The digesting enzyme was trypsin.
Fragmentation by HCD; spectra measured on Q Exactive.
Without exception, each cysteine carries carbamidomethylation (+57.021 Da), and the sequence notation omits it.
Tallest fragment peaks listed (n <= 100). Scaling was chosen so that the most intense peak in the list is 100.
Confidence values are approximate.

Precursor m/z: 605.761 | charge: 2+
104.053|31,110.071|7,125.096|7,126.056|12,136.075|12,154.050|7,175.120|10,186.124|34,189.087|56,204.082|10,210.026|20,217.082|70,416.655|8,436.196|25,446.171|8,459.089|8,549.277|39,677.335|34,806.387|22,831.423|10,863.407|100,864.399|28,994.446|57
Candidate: SEMGEQLCTR
P(correct): 0.99
PTMs: only the fixed ones
Calculated monoisotopic mass: 1209.5118 Da
Intensity explained: 73%
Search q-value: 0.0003
Peak annotations: 175.12: y1, 436.20: y3, 549.28: y4, 677.34: y5, 806.39: y6, 863.41: y7, 994.45: y8, 217.08: b2, 189.09: a2, 446.17: internal MGEQ, 104.05: immonium M